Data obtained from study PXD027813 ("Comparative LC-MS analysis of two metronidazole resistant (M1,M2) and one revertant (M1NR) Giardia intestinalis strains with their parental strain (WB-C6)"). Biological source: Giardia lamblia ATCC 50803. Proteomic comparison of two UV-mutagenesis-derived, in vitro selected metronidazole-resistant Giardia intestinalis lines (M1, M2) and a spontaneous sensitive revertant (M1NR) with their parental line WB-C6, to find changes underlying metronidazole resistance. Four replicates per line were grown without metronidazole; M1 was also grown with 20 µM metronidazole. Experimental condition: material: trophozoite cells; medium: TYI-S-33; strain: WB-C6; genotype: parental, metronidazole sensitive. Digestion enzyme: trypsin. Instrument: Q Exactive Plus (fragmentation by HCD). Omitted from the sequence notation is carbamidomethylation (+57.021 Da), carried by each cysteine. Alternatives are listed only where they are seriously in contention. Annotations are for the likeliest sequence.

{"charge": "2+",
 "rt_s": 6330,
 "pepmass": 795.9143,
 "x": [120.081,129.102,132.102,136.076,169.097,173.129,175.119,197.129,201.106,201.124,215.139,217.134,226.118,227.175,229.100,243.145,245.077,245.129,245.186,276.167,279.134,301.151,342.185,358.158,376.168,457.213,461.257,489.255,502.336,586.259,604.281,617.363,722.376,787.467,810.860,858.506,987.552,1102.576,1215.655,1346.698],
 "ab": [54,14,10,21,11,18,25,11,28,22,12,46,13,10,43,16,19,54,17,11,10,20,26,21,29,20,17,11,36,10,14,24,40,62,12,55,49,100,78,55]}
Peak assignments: 175.119 (y1); 276.167 (y2); 502.336 (y4); 617.363 (y5); 787.467 (y7); 858.506 (y8); 987.552 (y9); 1102.576 (y10); 1215.655 (y11); 1346.698 (y12); 722.376 (y13^2+); 245.129 (b2); 376.168 (b3); 489.255 (b4); 604.281 (b5); 358.158 (b3-18); 217.134 (a2); 461.257 (a4); 197.129 (internal-LT-18); 201.106 (internal-PM-28); 215.139 (internal-LT); 227.175 (internal-LL); 229.100 (internal-PM); 245.077 (internal-DE); 342.185 (internal-PML); 457.213 (internal-PMLD); 586.259 (internal-PMLDE); 120.081 (F immonium)
What it could be:
1) FPMLDEAGIDLLTR (0.99)
PTMs: none; Cleavages seen: 11 of 13; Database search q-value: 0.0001; Protein: Mitogen-activated protein kinase (GL50803_0017563, E2RTU0); Residues: 285-298; Observed mass: 1589.814 Da; Order not fixed by the main ion series: G8-I9